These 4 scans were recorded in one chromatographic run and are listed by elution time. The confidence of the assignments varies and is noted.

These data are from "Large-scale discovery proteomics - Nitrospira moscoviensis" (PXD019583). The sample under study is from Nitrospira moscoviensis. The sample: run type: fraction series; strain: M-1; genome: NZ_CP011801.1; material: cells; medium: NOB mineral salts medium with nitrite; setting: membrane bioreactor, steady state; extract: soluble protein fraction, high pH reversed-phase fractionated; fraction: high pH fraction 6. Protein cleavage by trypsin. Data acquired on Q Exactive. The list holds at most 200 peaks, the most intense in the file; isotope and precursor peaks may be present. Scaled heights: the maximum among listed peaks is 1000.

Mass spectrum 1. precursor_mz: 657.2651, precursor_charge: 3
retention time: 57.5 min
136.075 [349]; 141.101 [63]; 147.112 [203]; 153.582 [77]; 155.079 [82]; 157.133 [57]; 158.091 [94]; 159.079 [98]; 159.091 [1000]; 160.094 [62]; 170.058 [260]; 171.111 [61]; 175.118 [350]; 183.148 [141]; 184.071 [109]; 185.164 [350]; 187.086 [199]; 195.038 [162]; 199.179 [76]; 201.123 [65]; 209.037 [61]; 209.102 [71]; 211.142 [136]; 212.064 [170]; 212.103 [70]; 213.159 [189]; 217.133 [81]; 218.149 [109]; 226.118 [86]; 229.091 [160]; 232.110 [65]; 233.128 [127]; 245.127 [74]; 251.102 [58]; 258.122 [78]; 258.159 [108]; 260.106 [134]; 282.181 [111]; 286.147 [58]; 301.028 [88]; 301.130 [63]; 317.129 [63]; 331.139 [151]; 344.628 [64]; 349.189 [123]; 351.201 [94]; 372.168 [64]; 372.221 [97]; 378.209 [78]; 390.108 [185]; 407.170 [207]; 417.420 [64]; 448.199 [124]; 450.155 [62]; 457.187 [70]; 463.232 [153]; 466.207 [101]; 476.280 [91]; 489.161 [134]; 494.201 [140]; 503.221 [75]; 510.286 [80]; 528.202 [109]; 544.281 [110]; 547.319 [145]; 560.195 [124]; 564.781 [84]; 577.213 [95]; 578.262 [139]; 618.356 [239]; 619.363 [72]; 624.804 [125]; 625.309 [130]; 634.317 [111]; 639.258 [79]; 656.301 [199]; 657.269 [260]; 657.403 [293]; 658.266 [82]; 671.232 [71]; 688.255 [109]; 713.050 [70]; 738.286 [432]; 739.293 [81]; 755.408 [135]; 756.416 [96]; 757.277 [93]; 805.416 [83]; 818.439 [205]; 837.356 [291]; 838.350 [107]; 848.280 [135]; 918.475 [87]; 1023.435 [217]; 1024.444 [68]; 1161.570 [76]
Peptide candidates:
#1 C(+39.99)KGC(+57.02)AQC(+57.02)VWVC(+57.02)DNMAK, possible
Matched peaks: 147.112 y1, 159.091 imm. W, 160.094 imm. W iso1, 201.123 y2-NH3, 218.149 y2, 301.130 a3, 317.129 NMA internal, 344.628 b6++, 349.189 y3, 390.108 C(+57.02)DN internal, 463.232 y4, 489.161 b4, 503.221 y8-H2O++, 560.195 b5, 578.262 y5, 657.269 prec+++, 671.232 b6-NH3, 688.255 b6, 738.286 y6, 739.293 y6 iso1, 837.356 y7, 848.280 b7, 1023.435 y8, 1024.444 y8 iso1

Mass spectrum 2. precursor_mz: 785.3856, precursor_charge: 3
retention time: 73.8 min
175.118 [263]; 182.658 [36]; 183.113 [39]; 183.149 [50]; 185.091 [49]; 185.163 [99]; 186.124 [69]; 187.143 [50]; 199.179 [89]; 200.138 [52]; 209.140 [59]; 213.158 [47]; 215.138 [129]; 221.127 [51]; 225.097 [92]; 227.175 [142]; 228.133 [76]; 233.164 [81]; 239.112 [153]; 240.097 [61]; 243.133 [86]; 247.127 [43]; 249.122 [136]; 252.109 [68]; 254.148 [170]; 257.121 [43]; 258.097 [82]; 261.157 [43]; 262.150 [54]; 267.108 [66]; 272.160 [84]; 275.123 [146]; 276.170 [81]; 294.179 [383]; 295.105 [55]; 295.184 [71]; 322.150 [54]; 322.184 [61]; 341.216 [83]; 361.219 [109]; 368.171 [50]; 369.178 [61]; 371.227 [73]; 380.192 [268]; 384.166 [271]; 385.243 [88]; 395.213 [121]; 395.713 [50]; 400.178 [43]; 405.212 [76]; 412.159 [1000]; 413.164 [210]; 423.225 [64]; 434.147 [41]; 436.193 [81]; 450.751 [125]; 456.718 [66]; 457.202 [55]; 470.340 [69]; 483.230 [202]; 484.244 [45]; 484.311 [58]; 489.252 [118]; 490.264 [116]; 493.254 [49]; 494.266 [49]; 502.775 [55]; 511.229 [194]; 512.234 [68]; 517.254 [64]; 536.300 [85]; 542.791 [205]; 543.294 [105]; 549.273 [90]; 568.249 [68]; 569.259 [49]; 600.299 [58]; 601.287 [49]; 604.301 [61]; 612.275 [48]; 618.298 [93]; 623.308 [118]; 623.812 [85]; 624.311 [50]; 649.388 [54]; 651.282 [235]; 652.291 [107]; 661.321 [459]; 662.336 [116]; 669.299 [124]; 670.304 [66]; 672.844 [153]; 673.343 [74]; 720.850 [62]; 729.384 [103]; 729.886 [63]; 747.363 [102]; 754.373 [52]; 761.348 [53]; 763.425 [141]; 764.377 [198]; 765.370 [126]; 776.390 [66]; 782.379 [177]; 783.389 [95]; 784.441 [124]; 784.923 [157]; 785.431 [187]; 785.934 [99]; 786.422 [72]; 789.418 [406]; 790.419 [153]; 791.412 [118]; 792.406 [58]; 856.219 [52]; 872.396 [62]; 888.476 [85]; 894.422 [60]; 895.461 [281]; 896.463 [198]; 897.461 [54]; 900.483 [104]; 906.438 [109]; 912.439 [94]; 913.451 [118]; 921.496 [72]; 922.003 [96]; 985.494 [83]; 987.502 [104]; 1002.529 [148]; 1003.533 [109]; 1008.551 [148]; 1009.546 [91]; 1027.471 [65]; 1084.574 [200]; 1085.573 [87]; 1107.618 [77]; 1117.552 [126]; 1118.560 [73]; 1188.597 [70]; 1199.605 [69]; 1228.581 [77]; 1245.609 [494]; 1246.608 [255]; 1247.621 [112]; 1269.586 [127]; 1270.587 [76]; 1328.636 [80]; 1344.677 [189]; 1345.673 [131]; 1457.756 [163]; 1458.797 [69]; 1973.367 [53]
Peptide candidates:
#1 IEHHTFFLEDPSHNLLEFK isolated at M+1, confident
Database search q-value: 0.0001; Source protein: Putative Glyoxalase (NITMOv2_4632, A0A0K2GJ78)
Matched peaks: 215.138 a2, 243.133 b2, 276.170 y2-H2O, 294.179 y2, 295.184 y2 iso1, 322.150 PSH internal, 341.216 NLL internal, 380.192 b3, 405.212 y3-H2O, 423.225 y3, 436.193 PSHN internal, 450.751 y7++, 456.718 b7++, 489.252 a4, 494.266 y8++, 517.254 b4, 536.300 y4, 542.791 y9++, 543.294 y9++ iso1, 549.273 PSHNL internal, 600.299 y10++, 618.298 b5, 649.388 y5, 747.363 b6-H2O, 763.425 y6, 765.370 b6, 894.422 b7-H2O, 900.483 y7, 912.439 b7, 987.502 y16++, 1084.574 y9, 1085.573 y9 iso1, 1199.605 y10, 1269.586 b10, 1270.587 b10 iso1, 1328.636 y11

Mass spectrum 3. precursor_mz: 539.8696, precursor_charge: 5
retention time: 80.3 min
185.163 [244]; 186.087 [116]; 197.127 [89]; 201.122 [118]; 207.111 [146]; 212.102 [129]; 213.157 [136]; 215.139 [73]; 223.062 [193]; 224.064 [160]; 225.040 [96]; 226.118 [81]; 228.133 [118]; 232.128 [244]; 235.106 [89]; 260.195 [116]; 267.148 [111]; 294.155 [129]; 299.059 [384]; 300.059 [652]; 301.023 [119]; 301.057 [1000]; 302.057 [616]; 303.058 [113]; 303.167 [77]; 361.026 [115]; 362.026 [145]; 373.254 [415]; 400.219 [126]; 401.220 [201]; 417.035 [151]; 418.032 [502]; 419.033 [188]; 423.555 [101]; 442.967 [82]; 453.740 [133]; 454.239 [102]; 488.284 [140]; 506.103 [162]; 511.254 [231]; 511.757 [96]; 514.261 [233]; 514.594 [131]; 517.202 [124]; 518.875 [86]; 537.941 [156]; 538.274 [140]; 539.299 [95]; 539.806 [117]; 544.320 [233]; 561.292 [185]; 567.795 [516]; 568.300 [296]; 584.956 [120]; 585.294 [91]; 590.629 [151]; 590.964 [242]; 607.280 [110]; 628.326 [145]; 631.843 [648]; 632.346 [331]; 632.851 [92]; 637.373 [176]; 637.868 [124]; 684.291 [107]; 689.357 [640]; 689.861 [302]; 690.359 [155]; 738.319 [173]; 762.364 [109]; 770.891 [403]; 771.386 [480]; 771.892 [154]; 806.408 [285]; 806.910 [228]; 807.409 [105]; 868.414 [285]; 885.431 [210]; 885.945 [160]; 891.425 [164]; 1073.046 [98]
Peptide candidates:
#1 NADLHFNLGTAYDKLDRFDDVVR isolated at M+1, confident
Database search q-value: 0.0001; Source protein: Uncharacterized protein (NITMOv2_3773, A0A0K2GH35)
Matched peaks: 186.087 b2, 373.254 y3, 453.740 y7++, 454.239 y7++ iso1, 488.284 y4, 511.254 y8++, 511.757 y8++ iso1, 514.261 y12+++, 514.594 y12+++ iso1, 537.941 y13+++, 538.274 y13+++ iso1, 567.795 y9++, 568.300 y9++ iso1, 590.629 y15+++, 590.964 y15+++ iso1, 628.326 y16+++, 631.843 y10++, 632.346 y10++ iso1, 632.851 y10++ iso2, 689.357 y11++, 689.861 y11++ iso1, 690.359 y11++ iso2, 770.891 y12++, 806.408 y13++, 806.910 y13++ iso1, 807.409 y13++ iso2, 885.431 y15++

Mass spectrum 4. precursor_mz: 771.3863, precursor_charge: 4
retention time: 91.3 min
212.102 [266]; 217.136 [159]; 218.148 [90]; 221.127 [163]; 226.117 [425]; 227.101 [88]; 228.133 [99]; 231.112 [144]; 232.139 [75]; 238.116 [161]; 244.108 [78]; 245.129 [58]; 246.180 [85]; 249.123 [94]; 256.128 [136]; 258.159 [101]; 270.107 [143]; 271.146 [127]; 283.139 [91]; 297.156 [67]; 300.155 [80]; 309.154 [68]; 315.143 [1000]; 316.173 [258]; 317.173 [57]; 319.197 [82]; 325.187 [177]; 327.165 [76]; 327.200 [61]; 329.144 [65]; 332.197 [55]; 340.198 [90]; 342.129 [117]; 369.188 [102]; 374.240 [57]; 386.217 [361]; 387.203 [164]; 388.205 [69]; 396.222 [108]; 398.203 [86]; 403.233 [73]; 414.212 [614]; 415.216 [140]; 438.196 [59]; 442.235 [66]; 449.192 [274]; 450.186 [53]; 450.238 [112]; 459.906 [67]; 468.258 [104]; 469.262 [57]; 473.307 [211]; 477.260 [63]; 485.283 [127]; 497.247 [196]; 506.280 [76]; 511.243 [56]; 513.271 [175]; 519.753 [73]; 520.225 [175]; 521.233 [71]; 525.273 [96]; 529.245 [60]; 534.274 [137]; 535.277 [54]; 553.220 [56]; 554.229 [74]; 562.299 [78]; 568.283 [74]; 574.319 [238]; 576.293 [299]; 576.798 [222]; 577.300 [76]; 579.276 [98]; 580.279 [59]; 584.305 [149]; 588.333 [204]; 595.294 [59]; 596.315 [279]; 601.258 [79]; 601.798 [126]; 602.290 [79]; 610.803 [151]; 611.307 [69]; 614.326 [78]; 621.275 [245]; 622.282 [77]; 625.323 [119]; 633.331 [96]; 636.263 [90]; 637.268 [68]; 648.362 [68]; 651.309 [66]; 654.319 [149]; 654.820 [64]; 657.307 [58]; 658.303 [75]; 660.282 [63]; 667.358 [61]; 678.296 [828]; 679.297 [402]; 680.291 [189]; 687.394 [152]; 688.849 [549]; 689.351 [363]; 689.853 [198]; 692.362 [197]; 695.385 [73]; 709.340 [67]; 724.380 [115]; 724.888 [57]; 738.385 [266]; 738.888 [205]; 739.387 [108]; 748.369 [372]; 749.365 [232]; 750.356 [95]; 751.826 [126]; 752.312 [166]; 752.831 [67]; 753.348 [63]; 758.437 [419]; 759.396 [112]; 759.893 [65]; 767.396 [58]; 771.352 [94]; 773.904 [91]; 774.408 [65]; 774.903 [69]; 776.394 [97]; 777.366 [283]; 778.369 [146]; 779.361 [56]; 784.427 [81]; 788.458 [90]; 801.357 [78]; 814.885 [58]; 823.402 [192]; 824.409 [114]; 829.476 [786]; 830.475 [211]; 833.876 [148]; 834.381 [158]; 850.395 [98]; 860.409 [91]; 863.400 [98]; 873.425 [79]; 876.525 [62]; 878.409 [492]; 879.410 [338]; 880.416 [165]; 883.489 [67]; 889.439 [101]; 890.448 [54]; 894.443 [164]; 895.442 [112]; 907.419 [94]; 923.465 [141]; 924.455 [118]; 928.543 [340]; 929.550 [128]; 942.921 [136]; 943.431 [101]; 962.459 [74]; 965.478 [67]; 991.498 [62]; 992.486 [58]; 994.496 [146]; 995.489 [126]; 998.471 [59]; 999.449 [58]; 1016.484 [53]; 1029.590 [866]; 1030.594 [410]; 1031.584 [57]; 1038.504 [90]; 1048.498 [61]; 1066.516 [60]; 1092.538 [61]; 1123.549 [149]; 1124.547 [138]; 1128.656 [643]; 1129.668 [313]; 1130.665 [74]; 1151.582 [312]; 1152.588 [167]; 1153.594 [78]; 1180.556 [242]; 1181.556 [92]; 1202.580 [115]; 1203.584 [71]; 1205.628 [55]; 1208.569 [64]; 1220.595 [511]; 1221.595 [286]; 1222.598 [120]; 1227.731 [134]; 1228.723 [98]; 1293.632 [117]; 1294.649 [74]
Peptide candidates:
#1 VKDLMHAGADLPQVAESVPGTAAMLEMTAK isolated at M+1, confident
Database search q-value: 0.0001; Source protein: D-arabinose 5-phosphate isomerase (kdsD, A0A0K2GFH1)
Matched peaks: 218.148 y2, 238.116 PGT-H2O internal, 256.128 PGT internal, 300.155 ADL internal, 319.197 y3, 325.187 b3-H2O, 327.165 PGTA internal, 387.203 AAML internal, 388.205 AAML internal iso1, 396.222 PQVA internal, 398.203 PGTAA internal, 450.238 y4, 511.243 b10-NH3++, 519.753 b10++, 529.245 PGTAAM internal, 576.293 b11++, 576.798 b11++ iso1, 577.300 b11++ iso2, 579.276 y5, 580.279 y5 iso1, 601.798 y12-H2O++, 602.290 y12-NH3++, 610.803 y12++, 611.307 y12++ iso1, 688.849 b13++, 689.351 b13++ iso1, 689.853 b13++ iso2, 692.362 y6, 724.380 b6, 738.385 b14++, 738.888 b14++ iso1, 739.387 b14++ iso2, 773.904 b15++, 774.408 b15++ iso1, 774.903 b15++ iso2, 823.402 y7, 824.409 y7 iso1, 873.425 b17-NH3++, 894.443 y8, 895.442 y8 iso1, 923.465 b9, 965.478 y9, 1038.504 b10, 1048.498 y10-H2O, 1066.516 y10, 1123.549 y11, 1124.547 y11 iso1, 1151.582 b11, 1152.588 b11 iso1, 1153.594 b11 iso2, 1202.580 y12-H2O, 1203.584 y12-H2O iso1, 1220.595 y12, 1221.595 y12 iso1, 1222.598 y12 iso2